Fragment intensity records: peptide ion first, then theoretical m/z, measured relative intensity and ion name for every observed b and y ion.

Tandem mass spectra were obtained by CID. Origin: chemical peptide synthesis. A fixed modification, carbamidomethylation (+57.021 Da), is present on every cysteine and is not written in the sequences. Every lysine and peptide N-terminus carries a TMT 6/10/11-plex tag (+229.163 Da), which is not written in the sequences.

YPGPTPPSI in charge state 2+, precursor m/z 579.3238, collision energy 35
316.187 : 2 = y3
393.234 : 45 = b1
413.239 : 99 = y4
490.286 : 1 = b2
514.287 : 12 = y5
547.308 : 4 = b3
611.340 : 1 = y6
745.408 : 100 = b5
765.414 : 49 = y8
1026.546 : 2 = b8

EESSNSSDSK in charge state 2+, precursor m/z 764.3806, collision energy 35
359.213 : 9 = b1
376.276 : 20 = y1
376.703 : 5 = y5²⁺
463.308 : 79 = y2
488.255 : 19 = b2
520.757 : 5 = y8²⁺
575.287 : 24 = b3
662.319 : 16 = b4
665.367 : 6 = y4
752.399 : 26 = y5
863.394 : 7 = b6
866.442 : 5 = y6
950.426 : 4 = b7
953.474 : 9 = y7
1040.506 : 28 = y8
1065.453 : 100 = b8
1152.485 : 9 = b9
1169.548 : 19 = y9

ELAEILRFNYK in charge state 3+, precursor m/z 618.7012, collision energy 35
359.213 : 14 = b1
376.276 : 14 = y1
400.729 : 1 = y4²⁺
472.297 : 10 = b2
478.779 : 4 = y5²⁺
527.827 : 25 = b7²⁺
535.321 : 5 = y6²⁺
539.339 : 15 = y2
543.334 : 9 = b3
591.863 : 100 = y7²⁺
601.361 : 3 = b8²⁺
653.382 : 14 = y3
656.385 : 5 = y8²⁺
658.382 : 6 = b9²⁺
672.377 : 52 = b4
691.903 : 19 = y9²⁺
739.914 : 10 = b10²⁺
748.445 : 46 = y10²⁺
785.461 : 24 = b5
800.450 : 26 = y4
898.545 : 8 = b6
1054.646 : 1 = b7

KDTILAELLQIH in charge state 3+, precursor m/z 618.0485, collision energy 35
269.161 : 6 = y2
351.731 : 14 = b2²⁺
397.219 : 1 = y3
402.255 : 3 = b3²⁺
458.797 : 4 = b4²⁺
510.303 : 1 = y4
515.339 : 9 = b5²⁺
525.321 : 2 = y9²⁺
550.858 : 13 = b6²⁺
587.428 : 3 = b1
671.921 : 36 = b8²⁺
702.455 : 2 = b2
728.463 : 47 = b9²⁺
792.492 : 100 = b10²⁺
823.467 : 2 = y7
849.034 : 17 = b11²⁺
916.587 : 1 = b4
936.551 : 1 = y8
1150.683 : 2 = y10

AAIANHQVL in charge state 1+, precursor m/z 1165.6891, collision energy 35
372.244 : 5 = b2
485.328 : 9 = b3
556.366 : 12 = b4
610.331 : 1 = y5
670.409 : 26 = b5
681.368 : 3 = y6
794.452 : 3 = y7
807.467 : 38 = b6
865.489 : 6 = y8
935.526 : 75 = b7
1034.594 : 100 = b8

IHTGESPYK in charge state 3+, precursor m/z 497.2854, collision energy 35
240.660 : 3 = b2²⁺
270.173 : 4 = y2²⁺
291.184 : 6 = b3²⁺
318.700 : 82 = y3²⁺
319.695 : 8 = b4²⁺
343.254 : 3 = b1
362.216 : 33 = y4²⁺
376.276 : 42 = y1
384.216 : 25 = b5²⁺
426.737 : 4 = y5²⁺
427.732 : 100 = b6²⁺
455.248 : 4 = y6²⁺
476.258 : 16 = b7²⁺
480.313 : 41 = b2
505.771 : 4 = y7²⁺
539.339 : 37 = y2
557.790 : 10 = b8²⁺
574.301 : 3 = y8²⁺
581.361 : 8 = b3
636.392 : 84 = y3
638.382 : 11 = b4
723.424 : 18 = y4
767.425 : 17 = b5
852.466 : 2 = y5
854.457 : 18 = b6
909.488 : 2 = y6